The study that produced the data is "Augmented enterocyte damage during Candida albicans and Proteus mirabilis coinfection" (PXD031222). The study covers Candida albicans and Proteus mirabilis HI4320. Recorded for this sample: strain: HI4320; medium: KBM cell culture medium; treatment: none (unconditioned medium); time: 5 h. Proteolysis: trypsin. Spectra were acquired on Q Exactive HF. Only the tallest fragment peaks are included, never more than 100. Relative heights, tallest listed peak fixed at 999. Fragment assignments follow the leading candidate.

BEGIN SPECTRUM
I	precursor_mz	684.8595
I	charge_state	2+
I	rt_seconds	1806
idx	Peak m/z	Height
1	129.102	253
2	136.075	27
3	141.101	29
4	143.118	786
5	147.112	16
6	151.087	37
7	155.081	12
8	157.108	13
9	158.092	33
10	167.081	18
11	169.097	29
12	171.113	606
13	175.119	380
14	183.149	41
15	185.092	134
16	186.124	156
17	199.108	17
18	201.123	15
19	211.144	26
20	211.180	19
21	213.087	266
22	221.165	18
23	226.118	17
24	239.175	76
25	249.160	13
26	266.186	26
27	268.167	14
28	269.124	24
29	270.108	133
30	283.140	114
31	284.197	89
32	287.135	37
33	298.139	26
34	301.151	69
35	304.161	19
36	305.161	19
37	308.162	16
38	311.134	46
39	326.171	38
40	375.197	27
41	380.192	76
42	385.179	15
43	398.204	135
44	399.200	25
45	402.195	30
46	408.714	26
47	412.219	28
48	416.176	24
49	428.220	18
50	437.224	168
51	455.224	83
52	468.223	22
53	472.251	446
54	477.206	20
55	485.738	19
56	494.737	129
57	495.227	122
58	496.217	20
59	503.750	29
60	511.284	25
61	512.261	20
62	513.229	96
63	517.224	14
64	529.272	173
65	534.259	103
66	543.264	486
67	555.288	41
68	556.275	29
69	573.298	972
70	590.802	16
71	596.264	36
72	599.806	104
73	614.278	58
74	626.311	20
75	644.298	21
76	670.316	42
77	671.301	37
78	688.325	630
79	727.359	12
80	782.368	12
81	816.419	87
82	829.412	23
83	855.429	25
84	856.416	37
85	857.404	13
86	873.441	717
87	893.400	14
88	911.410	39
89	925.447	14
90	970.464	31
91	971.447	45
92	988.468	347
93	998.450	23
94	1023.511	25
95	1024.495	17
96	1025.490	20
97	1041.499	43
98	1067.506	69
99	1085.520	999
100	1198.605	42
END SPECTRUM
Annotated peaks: y1 175.12, y2 304.16, y3 375.20, y4 472.25, y5 573.30, y6 688.33, y7 816.42, y7^2 408.71, y8 873.44, y8^2 437.22, y9 988.47, y9^2 494.74, y10 1085.52, y10^2 543.26, y11 1198.61, y11^2 599.81, b2 171.11, b3 284.20, y1-H2O 157.11, y1-NH3 158.09, y2-NH3 287.14, y4-NH3 455.22, y5-H2O 555.29, y5-NH3 556.28, y6-H2O 670.32, y6-NH3 671.30, y8-H2O 855.43, y8-NH3 856.42, y8-H2O^2 428.22, y9-H2O 970.46, y9-NH3 971.45, y10-H2O 1067.51, y10-H2O^2 534.26, y11-H2O^2 590.80, b3-H2O 266.19, a2 143.12, int(PA-CO) 141.10, int(PA) 169.10, int(LP-CO) 183.15, int(PD-CO) 185.09, int(GK) 186.12, int(TP) 199.11, int(LP) 211.14, int(PD) 213.09, int(PDG) 270.11, int(PAE) 298.14, int(DGK) 301.15, int(LPD) 326.17, int(PDGK) 398.20, int(GKDT) 402.20, int(DGKD) 416.18, int(PDGKD) 513.23, int(PDGKDT) 614.28
Potential peptides:
1) GILPDGKDTPAER 99%
Modifications: none
Calculated mass: 1367.7045 Da
Precursor error: -0.0 ppm
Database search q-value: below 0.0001
Neutral mass: 1367.704 Da